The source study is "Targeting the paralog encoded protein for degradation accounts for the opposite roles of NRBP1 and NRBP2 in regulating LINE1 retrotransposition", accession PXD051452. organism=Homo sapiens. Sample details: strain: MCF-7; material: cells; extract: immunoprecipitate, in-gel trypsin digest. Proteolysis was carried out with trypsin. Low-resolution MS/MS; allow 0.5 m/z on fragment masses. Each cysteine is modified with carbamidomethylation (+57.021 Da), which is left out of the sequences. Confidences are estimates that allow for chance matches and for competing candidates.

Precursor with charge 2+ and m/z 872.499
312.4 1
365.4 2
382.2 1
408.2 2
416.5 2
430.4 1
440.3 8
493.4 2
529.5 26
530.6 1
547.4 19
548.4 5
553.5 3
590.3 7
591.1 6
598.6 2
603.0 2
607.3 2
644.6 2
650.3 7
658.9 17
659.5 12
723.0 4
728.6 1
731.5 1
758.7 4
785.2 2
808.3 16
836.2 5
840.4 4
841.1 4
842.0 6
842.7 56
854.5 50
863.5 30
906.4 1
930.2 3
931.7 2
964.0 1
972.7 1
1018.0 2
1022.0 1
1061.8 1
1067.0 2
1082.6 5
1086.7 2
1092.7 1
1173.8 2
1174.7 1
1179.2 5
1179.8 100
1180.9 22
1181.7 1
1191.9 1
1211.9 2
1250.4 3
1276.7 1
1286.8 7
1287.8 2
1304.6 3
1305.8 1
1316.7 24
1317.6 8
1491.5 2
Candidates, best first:
1) EVAKHPPAVYVLPPAR: 99%
Modifications: none; Elemental formula: C82H130N22O20; Calculated mass: 1742.9832 Da; Cleavages seen: 8 of 15; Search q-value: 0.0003; Measured neutral mass: 1742.983 Da
Marked peaks:
440.3	y4
553.5	y5 +L
1082.6	y10
1179.8	y11 +P
590.3	y11²⁺
1316.7	y12 +H
658.9	y12²⁺
723.0	y13²⁺ +K
758.7	y14²⁺ +A
808.3	y15²⁺ +V
1304.6	b12
547.4	b5-H2O
1173.8	b11-H2O
1286.8	b12-H2O
863.5	precursor-H2O²⁺
1180.9	y11 iso1
1317.6	y12 iso1